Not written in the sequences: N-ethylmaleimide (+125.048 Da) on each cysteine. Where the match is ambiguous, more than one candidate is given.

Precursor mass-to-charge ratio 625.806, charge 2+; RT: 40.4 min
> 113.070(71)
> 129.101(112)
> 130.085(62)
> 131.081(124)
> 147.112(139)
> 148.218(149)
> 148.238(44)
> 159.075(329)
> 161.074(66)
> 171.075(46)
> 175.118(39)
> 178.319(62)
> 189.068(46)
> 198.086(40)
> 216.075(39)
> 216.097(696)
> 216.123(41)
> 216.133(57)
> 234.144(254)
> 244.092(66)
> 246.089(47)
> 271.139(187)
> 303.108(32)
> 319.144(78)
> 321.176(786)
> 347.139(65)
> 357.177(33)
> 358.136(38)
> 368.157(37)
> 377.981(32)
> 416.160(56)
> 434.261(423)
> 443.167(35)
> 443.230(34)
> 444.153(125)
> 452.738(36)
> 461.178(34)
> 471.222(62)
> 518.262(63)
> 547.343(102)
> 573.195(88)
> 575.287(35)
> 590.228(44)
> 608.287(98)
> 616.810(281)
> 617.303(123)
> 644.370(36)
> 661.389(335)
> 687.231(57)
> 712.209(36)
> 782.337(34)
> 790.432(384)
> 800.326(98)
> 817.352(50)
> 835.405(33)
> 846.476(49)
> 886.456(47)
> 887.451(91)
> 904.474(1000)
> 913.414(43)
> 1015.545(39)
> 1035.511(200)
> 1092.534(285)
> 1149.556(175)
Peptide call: TGGMNENILSSK
Conf.: confident
PTMs: none | Formula: C50H87N15O20S | Calculated monoisotopic mass: 1249.5973 Da | Cleavages seen: 11 of 11 | Peptide ends: one end was not made by the enzyme
Peak annotations:
147.112,y1+ +K
234.144,y2+ +S
321.176,y3+ +S
434.261,y4+ +L
547.343,y5+ +I
661.389,y6+ +N
790.432,y7+ +E
904.474,y8+ +N
452.738,y8++
1035.511,y9+ +M
518.262,y9++
1092.534,y10+ +G
1149.556,y11+ +G
575.287,y11++
159.075,b2+ +TG
216.097,b3+ +G
347.139,b4+ +M
461.178,b5+ +N
590.228,b6+ +E
817.352,b8+ +NI
129.101,y1-H2O+
130.085,y1-NH3+
216.133,y2-H2O+
644.370,y6-NH3+
886.456,y8-H2O+
887.451,y8-NH3+
198.086,b3-H2O+
443.167,b5-H2O+
444.153,b5-NH3+
573.195,b6-NH3+
687.231,b7-NH3+
800.326,b8-NH3+
913.414,b9-NH3+
131.081,a2+
319.144,a4+
616.810,precursor-H2O++
617.303,precursor-NH3++
161.074,internal GM-CO
189.068,internal GM
244.092,internal NE
246.089,internal MN
357.177,internal ENI
358.136,internal NEN
471.222,internal NENI

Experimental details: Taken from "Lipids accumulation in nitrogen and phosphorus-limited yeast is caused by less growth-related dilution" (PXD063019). The study's record names Yarrowia lipolytica and Rhodotorula toruloides. The sample: strain: IFO0880; material: cells; method: label-free data-dependent acquisition, Orbitrap Fusion Lumos. The protease used was trypsin. Fragmentation was carried out by HCD.